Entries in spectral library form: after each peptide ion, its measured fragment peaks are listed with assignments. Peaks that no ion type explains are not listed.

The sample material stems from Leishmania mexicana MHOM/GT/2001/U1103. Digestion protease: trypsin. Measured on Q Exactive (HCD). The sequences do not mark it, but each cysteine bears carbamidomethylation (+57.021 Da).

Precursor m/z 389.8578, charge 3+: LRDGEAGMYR
526.244		9999 [y4+],
571.283		8183 [b5+],
338.182		7714 [y2+],
543.288		5751 [a5+],
321.155		3730 [y2-NH3+],
442.240		3496 [b4+],
469.224		3352 [y3+],
597.281		3020 [y5+],
253.166		2759 [b2-NH3+],
458.200		1427 [internal RDGE],
385.219		1334 [b3+],
699.342		1171 [b7+],
270.192		972 [b2+],
509.215		859 [y4-NH3+],
414.249		780 [a4+],
553.274		674 [b5-H2O+],
329.157		595 [internal RDG],
452.197		523 [y3-NH3+],
681.332		421 [b7-H2O+],
518.735		260 [y9-H2O++]
How sure: almost certain

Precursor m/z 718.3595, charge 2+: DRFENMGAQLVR
660.848		9999 [y11++],
888.471		8543 [y8+],
255.108		7845 [b2-NH3+],
1164.586		6890 [y10+],
643.388		5503 [y6+],
921.392		4937 [b8+],
1017.514		4417 [y9+],
1049.451		4328 [b9+],
774.424		4268 [y7+],
662.296		2333 [b5+],
1162.534		2149 [b10+],
850.355		2070 [b7+],
387.272		1811 [y3+],
652.330		1401 [y11-NH3++],
272.138		1076 [b2+],
402.178		1071 [b3-NH3+],
257.160		1047 [y2-NH3+],
257.124		1015 [internal GAQ]
How sure: almost certain